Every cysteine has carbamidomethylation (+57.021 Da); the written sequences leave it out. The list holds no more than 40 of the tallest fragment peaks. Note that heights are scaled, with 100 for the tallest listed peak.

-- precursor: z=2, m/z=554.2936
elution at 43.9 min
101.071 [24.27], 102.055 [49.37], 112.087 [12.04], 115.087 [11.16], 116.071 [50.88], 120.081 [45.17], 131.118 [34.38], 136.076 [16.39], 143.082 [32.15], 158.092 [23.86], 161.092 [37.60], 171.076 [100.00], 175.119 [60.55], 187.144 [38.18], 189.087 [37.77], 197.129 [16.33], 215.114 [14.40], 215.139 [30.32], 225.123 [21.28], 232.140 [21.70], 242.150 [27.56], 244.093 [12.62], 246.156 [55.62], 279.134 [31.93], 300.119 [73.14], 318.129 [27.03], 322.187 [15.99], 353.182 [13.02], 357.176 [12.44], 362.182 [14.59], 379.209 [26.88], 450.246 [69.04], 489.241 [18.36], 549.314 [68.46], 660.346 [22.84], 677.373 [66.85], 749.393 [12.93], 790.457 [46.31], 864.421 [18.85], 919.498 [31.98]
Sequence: STELQVAFGR
Certainty: 99%
Other candidates: none close
Chemical formula: C48H78N14O16
Calculated monoisotopic mass: 1106.5720 Da
Precursor error: +0.6 ppm
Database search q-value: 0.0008
Species: Synechococcus elongatus
Peptide ends: one end was not made by the enzyme
Annotated peaks: [(101.071, "imm Q"), (102.055, "imm E"), (112.087, "imm R-17"), (120.081, "imm F"), (158.092, "y1-17"), (161.092, "a2"), (171.076, "b2-18"), (175.119, "y1"), (189.087, "b2"), (215.114, "y2-17"), (232.140, "y2"), (242.150, "LQ internal"), (300.119, "b3-18"), (318.129, "b3"), (362.182, "y3-17"), (379.209, "y3"), (450.246, "y4"), (549.314, "y5"), (660.346, "y6-17"), (677.373, "y6"), (790.457, "y7"), (919.498, "y8")]

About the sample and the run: Organism of origin: Synechococcus elongatus PCC 7942 = FACHB-805. The sample: strain: PCC 7942; material: isolated thylakoid membranes; genotype: wild type; medium: BG11; treatment: growth light (40 µmol photons m-2 s-1); time: 14 days. Digestion of the proteins employed trypsin. Recorded on Q Exactive.